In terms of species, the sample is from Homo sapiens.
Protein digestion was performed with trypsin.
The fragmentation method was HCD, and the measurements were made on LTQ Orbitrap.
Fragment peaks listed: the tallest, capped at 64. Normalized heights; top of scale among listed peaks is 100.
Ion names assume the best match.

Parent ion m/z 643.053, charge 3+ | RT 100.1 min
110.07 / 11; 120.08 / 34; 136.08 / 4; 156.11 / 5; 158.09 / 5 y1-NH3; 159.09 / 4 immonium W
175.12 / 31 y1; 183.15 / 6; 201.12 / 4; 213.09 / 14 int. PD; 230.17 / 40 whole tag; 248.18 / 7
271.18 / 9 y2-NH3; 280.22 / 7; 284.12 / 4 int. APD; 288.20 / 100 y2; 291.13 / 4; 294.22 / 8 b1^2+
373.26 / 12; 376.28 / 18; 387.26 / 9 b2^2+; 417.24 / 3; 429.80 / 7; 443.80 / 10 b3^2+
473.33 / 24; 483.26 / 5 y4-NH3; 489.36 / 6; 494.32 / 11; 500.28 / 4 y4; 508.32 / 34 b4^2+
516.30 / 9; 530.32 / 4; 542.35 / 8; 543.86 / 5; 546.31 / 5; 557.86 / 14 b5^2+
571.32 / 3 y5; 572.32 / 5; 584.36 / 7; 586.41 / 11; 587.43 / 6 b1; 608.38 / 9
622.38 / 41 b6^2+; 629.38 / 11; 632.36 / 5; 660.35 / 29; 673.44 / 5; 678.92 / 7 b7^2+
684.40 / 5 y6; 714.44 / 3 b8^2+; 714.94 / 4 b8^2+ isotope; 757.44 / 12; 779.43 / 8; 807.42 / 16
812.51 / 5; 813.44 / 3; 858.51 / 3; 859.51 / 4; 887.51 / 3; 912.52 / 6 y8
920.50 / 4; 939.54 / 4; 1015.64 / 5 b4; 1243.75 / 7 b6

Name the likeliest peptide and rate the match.
(+229.16)-K(+229.16)WLEVEIAPDIR (prob. 0.99)

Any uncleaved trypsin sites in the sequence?
1, namely after K1.

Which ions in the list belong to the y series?
y1, y2, y4, y5, y6 and y8.

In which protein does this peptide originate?
Protein RRP5 homolog (PDCD11, Q14690), residues 1164 to 1175.